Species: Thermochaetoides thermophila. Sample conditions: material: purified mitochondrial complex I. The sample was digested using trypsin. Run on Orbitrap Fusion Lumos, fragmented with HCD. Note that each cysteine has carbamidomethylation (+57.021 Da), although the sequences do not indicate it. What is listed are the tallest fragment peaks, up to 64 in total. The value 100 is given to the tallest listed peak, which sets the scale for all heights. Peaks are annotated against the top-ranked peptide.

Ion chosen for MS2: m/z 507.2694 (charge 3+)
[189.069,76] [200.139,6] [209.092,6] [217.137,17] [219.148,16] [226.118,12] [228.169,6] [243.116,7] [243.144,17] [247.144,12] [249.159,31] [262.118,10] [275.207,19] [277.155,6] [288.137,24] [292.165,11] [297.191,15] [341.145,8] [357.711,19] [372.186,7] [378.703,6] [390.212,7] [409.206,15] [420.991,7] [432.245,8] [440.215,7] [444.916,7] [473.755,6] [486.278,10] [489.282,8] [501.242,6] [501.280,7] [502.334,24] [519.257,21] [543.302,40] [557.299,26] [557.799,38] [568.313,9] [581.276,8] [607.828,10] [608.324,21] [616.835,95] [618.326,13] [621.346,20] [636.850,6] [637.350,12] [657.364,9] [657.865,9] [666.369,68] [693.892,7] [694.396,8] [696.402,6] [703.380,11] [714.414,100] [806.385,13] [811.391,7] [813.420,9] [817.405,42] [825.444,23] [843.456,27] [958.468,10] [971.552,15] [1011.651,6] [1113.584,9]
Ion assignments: b2 (189.069), internal VF-CO (219.148), internal VK (228.169), internal NK (243.144), internal VF (247.144), internal FN (262.118), y2 (275.207), b3 (288.137), internal PDGA (341.145), y7^2+ (357.711), internal NKE (372.186), internal FNK (390.212), internal PDGAV (440.215), y9^2+ (486.278), internal VFNK (489.282), y5 (502.334), internal FNKE (519.257), y10^2+ (543.302), y11-H2O^2+ (607.828), y11-NH3^2+ (608.324), y11^2+ (616.835), y12-H2O^2+ (657.364), y12-H2O^2+ isotope (657.865), y12^2+ (666.369), y7-H2O (696.402), y7 (714.414), b7 (806.385), y8-H2O (825.444), y8 (843.456), y9 (971.552)
Proposed peptide: GMVFNKEPDGAVKK
Assignment confidence: very high
Modifications: none | Monoisotopic mass: 1518.7864 Da | Explained intensity: 64% | Bonds covered: 8 of 13 | From protein: T-complex protein 1 subunit theta-like protein (CTHT_0026160, G0S6B5) | Observed mass: 1518.786 Da